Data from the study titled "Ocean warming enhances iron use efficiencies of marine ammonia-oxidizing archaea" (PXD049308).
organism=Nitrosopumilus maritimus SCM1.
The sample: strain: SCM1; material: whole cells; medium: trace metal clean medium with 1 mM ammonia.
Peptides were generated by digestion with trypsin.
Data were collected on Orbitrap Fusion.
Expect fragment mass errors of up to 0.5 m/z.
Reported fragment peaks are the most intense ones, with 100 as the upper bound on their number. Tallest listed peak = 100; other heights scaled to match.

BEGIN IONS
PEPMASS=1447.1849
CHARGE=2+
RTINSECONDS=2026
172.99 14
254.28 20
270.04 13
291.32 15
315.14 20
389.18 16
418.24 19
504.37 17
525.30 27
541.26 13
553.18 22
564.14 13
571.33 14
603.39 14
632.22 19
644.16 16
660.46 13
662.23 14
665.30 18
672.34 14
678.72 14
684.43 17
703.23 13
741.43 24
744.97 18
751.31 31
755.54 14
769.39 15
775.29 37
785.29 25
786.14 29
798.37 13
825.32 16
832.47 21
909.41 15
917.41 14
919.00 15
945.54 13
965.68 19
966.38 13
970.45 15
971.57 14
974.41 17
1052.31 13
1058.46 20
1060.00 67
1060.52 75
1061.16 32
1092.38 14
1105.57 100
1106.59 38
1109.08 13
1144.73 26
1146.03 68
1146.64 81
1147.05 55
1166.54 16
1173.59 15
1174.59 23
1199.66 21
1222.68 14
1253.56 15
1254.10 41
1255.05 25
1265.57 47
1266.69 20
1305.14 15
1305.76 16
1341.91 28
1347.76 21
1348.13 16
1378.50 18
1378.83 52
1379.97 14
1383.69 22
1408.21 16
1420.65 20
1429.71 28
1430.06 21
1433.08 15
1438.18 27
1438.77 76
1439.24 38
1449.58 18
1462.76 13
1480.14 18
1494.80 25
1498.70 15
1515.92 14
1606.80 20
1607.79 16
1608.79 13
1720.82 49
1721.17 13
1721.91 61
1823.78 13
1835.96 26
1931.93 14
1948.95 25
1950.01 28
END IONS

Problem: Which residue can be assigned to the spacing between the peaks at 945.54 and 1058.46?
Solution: The observed gap, 112.92, agrees with the residue mass of leucine or isoleucine (L/I), 113.08.

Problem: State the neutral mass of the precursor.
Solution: That works out to 2892.355 Da: (m/z − 1.00728) × 2.

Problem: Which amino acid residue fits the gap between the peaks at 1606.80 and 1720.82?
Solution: Here the gap is 114.02, a match for asparagine (N) with its residue mass of 114.04.

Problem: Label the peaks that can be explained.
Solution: {"525.30": "y4+", "751.31": "y6+ +PE", "1105.57": "y9+ +PTR", "1265.57": "y10+ +C[+57.0215]", "1378.83": "y11+ +L", "1606.80": "y13+ +LD", "1720.82": "y14+ +N", "1835.96": "y15+ +D", "1948.95": "y16+ +I", "1060.52": "y18++ +GI", "1146.03": "y20++ +GD", "1254.10": "y22++ +TD", "603.39": "b6+", "775.29": "b8+ +GD", "832.47": "b9+ +G", "945.54": "b10+ +I", "1058.46": "b11+ +I", "1173.59": "b12+ +D", "1931.93": "y16-NH3+", "1383.69": "b14-NH3+", "1498.70": "b15-NH3+", "632.22": "a7+", "917.41": "a10+", "1438.18": "parent-H2O++", "1106.59": "y9+ isotope", "1266.69": "y10+ isotope", "1379.97": "y11+ isotope", "1607.79": "y13+ isotope", "1950.01": "y16+ isotope"}

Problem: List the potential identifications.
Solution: LSADTDGDGIIDNLDLC[+57.0215]PTRPETYNK
Confidence in the match: high, 99%
Other possibilities: -

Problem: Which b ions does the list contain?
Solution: b6, b8, b9, b10, b11 and b12.